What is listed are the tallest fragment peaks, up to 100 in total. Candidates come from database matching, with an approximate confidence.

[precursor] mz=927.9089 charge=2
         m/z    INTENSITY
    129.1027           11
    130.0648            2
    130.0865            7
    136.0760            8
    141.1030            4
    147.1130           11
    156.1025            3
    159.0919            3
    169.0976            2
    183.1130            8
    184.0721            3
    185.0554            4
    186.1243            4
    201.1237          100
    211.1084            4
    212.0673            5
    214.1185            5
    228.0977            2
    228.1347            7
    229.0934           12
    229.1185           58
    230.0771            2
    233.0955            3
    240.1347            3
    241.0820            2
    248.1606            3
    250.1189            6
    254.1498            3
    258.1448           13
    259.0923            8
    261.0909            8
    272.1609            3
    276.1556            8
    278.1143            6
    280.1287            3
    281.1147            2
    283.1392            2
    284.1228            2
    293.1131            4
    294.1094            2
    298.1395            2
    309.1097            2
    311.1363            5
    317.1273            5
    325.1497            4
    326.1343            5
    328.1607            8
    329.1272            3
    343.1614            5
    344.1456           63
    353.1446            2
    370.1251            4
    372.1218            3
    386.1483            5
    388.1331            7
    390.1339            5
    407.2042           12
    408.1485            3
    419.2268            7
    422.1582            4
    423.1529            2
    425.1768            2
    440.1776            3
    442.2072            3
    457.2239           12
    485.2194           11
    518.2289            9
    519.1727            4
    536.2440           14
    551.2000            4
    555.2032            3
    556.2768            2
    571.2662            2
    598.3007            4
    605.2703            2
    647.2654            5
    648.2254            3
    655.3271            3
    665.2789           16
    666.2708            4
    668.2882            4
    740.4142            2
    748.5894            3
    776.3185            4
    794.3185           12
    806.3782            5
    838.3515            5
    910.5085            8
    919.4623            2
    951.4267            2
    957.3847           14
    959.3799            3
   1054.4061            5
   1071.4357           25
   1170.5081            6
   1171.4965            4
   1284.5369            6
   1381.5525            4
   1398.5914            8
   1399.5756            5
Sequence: DLDINNVNYEEEMEK
ID confidence: high, 99%
Modified residues: none
Intensity explained: 74%
Bonds covered: 12 of 14
Protein's organism: Plasmodium falciparum
Measured neutral mass: 1853.803 Da
Stretches of unproven order: D1-L2, E12-M13
Assigned peaks:
201.1237: a2
344.1456: b3
229.1185: b2
1071.4357: y8
665.2789: y5
957.3847: y7
536.2440: y4
258.1448: y2-H2O
457.2239: b4
229.0934: internal-NN
794.3185: y6
147.1130: y1
129.1027: y1-H2O
518.2289: y4-H2O
1398.5914: y11
328.1607: internal-NNV
276.1556: y2
136.0760: immonium Y
259.0923: internal-EE
261.0909: internal-EM
388.1331: internal-EEE
228.1347: internal-IN
130.0865: y1-NH3
278.1143: internal-NY
1170.5081: y9
1284.5369: y10
250.1189: internal-NY-CO
214.1185: internal-NV
326.1343: b3-H2O
1054.4061: y8-NH3
343.1614: internal-DIN
390.1339: internal-EEM
647.2654: y5-H2O
370.1251: internal-EEE-H2O
422.1582: internal-YEE
668.2882: b6-NH3
551.2000: internal-YEEE
519.1727: internal-EEEM
211.1084: b2-H2O
776.3185: y6-H2O
293.1131: internal-YE
1381.5525: y11-NH3
186.1243: internal-NV-CO
233.0955: internal-EM-CO
442.2072: internal-NNVN
372.1218: internal-EEM-H2O
241.0820: internal-EE-H2O
571.2662: b5

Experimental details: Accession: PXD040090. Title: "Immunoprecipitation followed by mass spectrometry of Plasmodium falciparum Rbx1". The sample was taken from Plasmodium falciparum 3D7. The digesting enzyme was trypsin. Instrument: Q Exactive HF (fragmentation by HCD).